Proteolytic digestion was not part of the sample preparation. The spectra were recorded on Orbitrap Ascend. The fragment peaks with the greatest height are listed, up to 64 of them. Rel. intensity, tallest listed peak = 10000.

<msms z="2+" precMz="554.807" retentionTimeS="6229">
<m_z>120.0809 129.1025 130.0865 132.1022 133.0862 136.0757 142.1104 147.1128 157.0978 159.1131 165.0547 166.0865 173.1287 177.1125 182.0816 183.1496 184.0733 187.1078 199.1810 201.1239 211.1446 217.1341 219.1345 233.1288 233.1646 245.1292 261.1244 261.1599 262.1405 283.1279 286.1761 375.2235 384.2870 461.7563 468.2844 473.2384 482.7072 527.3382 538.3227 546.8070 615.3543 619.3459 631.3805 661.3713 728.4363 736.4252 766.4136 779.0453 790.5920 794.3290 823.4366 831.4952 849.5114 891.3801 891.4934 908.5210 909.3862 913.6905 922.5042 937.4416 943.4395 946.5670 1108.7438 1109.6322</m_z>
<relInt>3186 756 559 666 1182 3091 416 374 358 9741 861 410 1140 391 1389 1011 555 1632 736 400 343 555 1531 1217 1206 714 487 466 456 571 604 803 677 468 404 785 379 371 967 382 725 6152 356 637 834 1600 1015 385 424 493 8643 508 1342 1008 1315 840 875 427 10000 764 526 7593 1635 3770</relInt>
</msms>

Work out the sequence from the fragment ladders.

The precursor's neutral mass is 1107.599 Da, given m/z 554.807 and charge 2+.

Take water plus a proton (19.018) as the start and read the y series from the C-terminus:
y1 147.1128: +128.0950 = K
y2 262.1405: +115.0277 = D
y3 375.2235: +113.0830 = L/I
y5 619.3459: +244.1224 = tentatively F + P, or L/I + M, order unknown
y6 766.4136: +147.0677 = F
y7 823.4366: +57.0230 = G
y8 922.5042: +99.0676 = V
Subtract the last y ion from the whole peptide (MH+): 186.10 = tentatively S + V, order unknown

b ions, from the N-terminus, starting at a proton (1.007):
b2 187.1078: +186.1005 = tentatively S + V, order unknown
b3 286.1761: +99.0683 = V

These steps get as far as [186.1005 Da]VGF[244.1224 Da]LDK, leaving the gaps open. Leu and Ile weigh the same, so both are written L.

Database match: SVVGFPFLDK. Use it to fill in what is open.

SV weighs 186.100, for the gap of 186.1005.
PF weighs 244.121, for the gap of 244.1224.
Its calculated mass is 1107.596 Da, and the precursor gives 1107.599.

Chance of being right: 99%
Annotated peaks: 120.0809 is Imm-F, 129.1025 is y1-H2O, 130.0865 is y1-NH3, 147.1128 is y1, 157.0978 is internal VG, 159.1131 is a2, 187.1078 is b2, 217.1341 is internal FP-CO, 233.1646 is internal FL-CO, 245.1292 is internal FP, 261.1599 is internal FL, 262.1405 is y2, 286.1761 is b3, 375.2235 is y3, 461.7563 is y8²⁺, 473.2384 is internal PFLD, 619.3459 is y5, 766.4136 is y6, 823.4366 is y7, 922.5042 is y8